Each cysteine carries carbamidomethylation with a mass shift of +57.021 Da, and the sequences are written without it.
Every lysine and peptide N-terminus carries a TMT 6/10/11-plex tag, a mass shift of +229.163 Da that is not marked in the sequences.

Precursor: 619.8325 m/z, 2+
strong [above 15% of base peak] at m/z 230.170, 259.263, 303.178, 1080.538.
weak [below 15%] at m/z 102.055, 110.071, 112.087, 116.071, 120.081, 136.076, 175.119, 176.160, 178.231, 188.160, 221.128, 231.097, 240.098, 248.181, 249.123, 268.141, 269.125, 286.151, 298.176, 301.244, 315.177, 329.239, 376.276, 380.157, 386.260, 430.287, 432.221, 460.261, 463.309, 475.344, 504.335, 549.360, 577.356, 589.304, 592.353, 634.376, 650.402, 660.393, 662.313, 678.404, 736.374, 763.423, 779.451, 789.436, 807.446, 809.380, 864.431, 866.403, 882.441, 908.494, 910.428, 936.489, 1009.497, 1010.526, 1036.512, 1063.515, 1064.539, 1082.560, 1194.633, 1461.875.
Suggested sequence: VTFTEEQR
Chance of being right: 0.99
Mods: only the fixed ones
Chemical formula: C51[13C]4H88N13[15N]O18
Calculated monoisotopic mass: 1237.6506 Da
Error: -0.1 ppm
Matched intensity: 42%
Bond coverage: 7 of 7
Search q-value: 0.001
Protein match: DNA-directed RNA polymerase subunit beta' (rpoC, P37871)
Position in protein: 547-554
Organism: Bacillus subtilis
Cleavage: one end was not made by the enzyme
Order taken from the database: none
Marked peaks: 102.06 is E immonium; 112.09 is R-NH3 immonium; 120.08 is F immonium; 175.12 is y_1; 230.17 is whole tag; 286.15 is y_2-NH3; 301.24 is a_1; 303.18 is y_2; 329.24 is b_1; 430.29 is b_2; 432.22 is y_3; 549.36 is a_3; 577.36 is b_3; 660.39 is b_4-H2O; 662.31 is y_5; 678.40 is b_4; 779.45 is a_5; 789.44 is b_5-H2O; 807.45 is b_5; 809.38 is y_6; 908.49 is a_6; 910.43 is y_7; 936.49 is b_6; 1064.54 is b_7

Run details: Sample source (organism): Bacillus subtilis PY79. Digested with trypsin. The spectra were recorded on Orbitrap Fusion.